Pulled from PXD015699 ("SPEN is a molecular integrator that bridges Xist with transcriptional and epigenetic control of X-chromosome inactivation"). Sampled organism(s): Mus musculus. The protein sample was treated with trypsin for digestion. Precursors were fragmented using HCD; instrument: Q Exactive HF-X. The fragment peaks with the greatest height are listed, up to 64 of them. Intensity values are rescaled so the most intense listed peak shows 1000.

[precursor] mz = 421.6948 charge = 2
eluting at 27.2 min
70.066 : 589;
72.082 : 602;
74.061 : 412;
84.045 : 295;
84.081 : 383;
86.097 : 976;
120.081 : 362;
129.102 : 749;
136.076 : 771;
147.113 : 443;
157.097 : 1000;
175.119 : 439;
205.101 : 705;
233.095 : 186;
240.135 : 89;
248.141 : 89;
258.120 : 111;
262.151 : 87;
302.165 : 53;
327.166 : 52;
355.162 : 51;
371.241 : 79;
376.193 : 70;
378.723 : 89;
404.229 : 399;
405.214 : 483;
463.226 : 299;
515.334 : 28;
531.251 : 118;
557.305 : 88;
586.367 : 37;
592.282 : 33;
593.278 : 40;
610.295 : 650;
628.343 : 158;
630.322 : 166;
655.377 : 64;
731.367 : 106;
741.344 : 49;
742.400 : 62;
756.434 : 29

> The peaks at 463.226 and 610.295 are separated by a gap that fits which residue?
The two peaks differ by 147.069; this matches phenylalanine (F), residue mass 147.068.

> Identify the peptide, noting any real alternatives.
- TMFSSNR (99%)

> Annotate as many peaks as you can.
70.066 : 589 unknown;
72.082 : 602 unknown;
74.061 : 412 a1;
84.045 : 295 unknown;
84.081 : 383 unknown;
86.097 : 976 unknown;
120.081 : 362 immonium F;
129.102 : 749 unknown;
136.076 : 771 unknown;
147.113 : 443 unknown;
157.097 : 1000 unknown;
175.119 : 439 y1;
205.101 : 705 a2;
233.095 : 186 b2;
240.135 : 89 unknown;
248.141 : 89 unknown;
258.120 : 111 unknown;
262.151 : 87 unknown;
302.165 : 53 unknown;
327.166 : 52 unknown;
355.162 : 51 unknown;
371.241 : 79 unknown;
376.193 : 70 y3;
378.723 : 89 unknown;
404.229 : 399 unknown;
405.214 : 483 unknown;
463.226 : 299 y4;
515.334 : 28 unknown;
531.251 : 118 unknown;
557.305 : 88 unknown;
586.367 : 37 unknown;
592.282 : 33 y5-H2O;
593.278 : 40 unknown;
610.295 : 650 y5;
628.343 : 158 unknown;
630.322 : 166 unknown;
655.377 : 64 unknown;
731.367 : 106 unknown;
741.344 : 49 unknown;
742.400 : 62 unknown;
756.434 : 29 unknown
Probable co-eluting peptide: YEDVKAGEPVR [z=3] - 371.241: y3 | 557.305: y5 | 628.343: y6 | 756.434: y7